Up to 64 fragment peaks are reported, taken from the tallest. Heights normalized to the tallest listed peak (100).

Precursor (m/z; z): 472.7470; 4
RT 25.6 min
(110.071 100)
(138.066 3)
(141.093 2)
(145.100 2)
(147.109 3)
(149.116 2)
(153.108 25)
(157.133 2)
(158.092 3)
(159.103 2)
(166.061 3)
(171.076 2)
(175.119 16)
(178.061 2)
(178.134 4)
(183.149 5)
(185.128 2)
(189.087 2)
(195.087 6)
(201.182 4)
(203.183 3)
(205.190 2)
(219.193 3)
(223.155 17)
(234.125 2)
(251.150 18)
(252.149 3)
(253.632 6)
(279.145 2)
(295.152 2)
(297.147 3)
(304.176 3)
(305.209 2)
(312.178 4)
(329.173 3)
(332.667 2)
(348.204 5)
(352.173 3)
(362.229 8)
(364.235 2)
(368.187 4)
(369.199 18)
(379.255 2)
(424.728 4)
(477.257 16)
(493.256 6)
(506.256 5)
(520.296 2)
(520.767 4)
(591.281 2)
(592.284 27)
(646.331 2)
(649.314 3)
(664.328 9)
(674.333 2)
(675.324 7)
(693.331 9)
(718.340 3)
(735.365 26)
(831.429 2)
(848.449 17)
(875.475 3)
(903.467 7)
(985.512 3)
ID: [+304.2054]-GDDTPLHLAASHGHR (almost certain, 99%)
Molecular formula: C73[13C]7H126N27[15N]O25
Precursor mass error: -3.4 ppm
Explained intensity: 80%
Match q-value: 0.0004
Protein match: Scaffold protein ILK (ILK, A0A8C2RIQ7)
Species: Capra hircus
Measured neutral mass: 1886.959 Da
Assigned peaks: 110.071 [H immonium], 157.133 [int(LA-CO)], 158.092 [y1-NH3], 175.119 [y1], 185.128 [int(LA)], 195.087 [int(HG)], 223.155 [int(LH-CO)], 251.150 [int(LH)], 253.632 [y4²⁺], 295.152 [y2-NH3], 297.147 [y5²⁺], 312.178 [y2], 329.173 [y9³⁺], 332.667 [y6²⁺], 348.204 [int(PLH)], 352.173 [y3-NH3], 362.229 [b1], 364.235 [int(LHL)], 368.187 [y7²⁺], 369.199 [y3], 424.728 [y8²⁺], 477.257 [b2], 493.256 [y9²⁺], 506.256 [y4], 520.767 [b7²⁺], 592.284 [b3], 664.328 [y6], 675.324 [b4-H2O], 693.331 [b4], 718.340 [y7-NH3], 735.365 [y7], 831.429 [y8-NH3], 848.449 [y8], 875.475 [a6], 903.467 [b6], 985.512 [y9]

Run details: The material is from Capra hircus. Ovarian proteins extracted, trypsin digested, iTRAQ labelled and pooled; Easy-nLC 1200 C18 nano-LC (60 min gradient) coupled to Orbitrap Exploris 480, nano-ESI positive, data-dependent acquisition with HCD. Sample details: strain: Anhui white goat; material: ovary; itraq mix: prepubertal and pubertal ovaries. Proteolysis was carried out with trypsin.